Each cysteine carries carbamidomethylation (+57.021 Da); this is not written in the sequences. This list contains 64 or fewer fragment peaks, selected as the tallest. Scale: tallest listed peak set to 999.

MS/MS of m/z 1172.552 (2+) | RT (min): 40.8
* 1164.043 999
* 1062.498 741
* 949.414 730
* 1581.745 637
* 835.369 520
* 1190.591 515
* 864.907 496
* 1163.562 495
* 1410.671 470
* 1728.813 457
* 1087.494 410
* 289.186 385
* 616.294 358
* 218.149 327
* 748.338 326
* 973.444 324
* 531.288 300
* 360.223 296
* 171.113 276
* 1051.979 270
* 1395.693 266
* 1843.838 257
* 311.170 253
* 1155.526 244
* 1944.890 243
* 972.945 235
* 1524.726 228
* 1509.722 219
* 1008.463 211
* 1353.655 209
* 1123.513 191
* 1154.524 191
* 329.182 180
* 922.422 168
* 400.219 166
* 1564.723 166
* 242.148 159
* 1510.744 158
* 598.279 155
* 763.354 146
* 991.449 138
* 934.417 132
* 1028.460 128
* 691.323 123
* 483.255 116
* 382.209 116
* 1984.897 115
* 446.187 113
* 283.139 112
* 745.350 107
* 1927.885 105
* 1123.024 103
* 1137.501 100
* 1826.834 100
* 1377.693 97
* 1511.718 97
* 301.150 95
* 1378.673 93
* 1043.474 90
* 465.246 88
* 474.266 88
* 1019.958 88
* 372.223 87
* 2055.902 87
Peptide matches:
1. VAASATDFGNGYKLNSGCGNAAAK (near certain, 99%)
Modifications: only the fixed ones; Matched intensity: 87%; Protein match: Apolipophorins (100120378, A0A7M7G5E8); Protein positions: 2958-2981; Order taken from the database: A23-K24
Ion assignments:
* 1164.043 999 <precursor-NH3²⁺>
* 1062.498 741 <y11>
* 949.414 730 <y10>
* 1581.745 637 <y16>
* 835.369 520 <y9>
* 1190.591 515 <y12>
* 864.907 496 <y17²⁺>
* 1163.562 495 <n/a>
* 1410.671 470 <y14>
* 1728.813 457 <y17>
* 1087.494 410 <y22²⁺>
* 289.186 385 <y3>
* 616.294 358 <b7>
* 218.149 327 <y2>
* 748.338 326 <y8>
* 973.444 324 <b11-H2O>
* 531.288 300 <y6>
* 360.223 296 <y4>
* 171.113 276 <b2>
* 1051.979 270 <y21²⁺>
* 1395.693 266 <b14>
* 1843.838 257 <y18>
* 311.170 253 <b4-H2O>
* 1155.526 244 <n/a>
* 1944.890 243 <y19>
* 972.945 235 <y19²⁺>
* 1524.726 228 <y15>
* 1509.722 219 <b15>
* 1008.463 211 <y20²⁺>
* 1353.655 209 <y13>
* 1123.513 191 <n/a>
* 1154.524 191 <n/a>
* 329.182 180 <b4>
* 922.422 168 <y18²⁺>
* 400.219 166 <b5>
* 1564.723 166 <y16-NH3>
* 242.148 159 <b3>
* 1510.744 158 <n/a>
* 598.279 155 <b7-H2O>
* 763.354 146 <b8>
* 991.449 138 <b11>
* 934.417 132 <b10>
* 1028.460 128 <b21²⁺>
* 691.323 123 <y7>
* 483.255 116 <b6-H2O>
* 382.209 116 <b5-H2O>
* 1984.897 115 <b20>
* 446.187 113 <n/a>
* 283.139 112 <n/a>
* 745.350 107 <b8-H2O>
* 1927.885 105 <n/a>
* 1123.024 103 <y23²⁺>
* 1137.501 100 <n/a>
* 1826.834 100 <n/a>
* 1377.693 97 <n/a>
* 1511.718 97 <n/a>
* 301.150 95 <int. AASA>
* 1378.673 93 <b14-NH3>
* 1043.474 90 <y21-NH3²⁺>
* 465.246 88 <n/a>
* 474.266 88 <y5>
* 1019.958 88 <b21-NH3²⁺>
* 372.223 87 <a5>
* 2055.902 87 <b21>

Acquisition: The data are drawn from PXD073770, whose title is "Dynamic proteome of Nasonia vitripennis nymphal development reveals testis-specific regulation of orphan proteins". The origin of the sample is Nasonia vitripennis. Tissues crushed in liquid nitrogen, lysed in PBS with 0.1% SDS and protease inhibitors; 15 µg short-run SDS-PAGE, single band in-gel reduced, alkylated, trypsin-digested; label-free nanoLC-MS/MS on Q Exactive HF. The digestion used trypsin. The measurements were made on Q Exactive HF.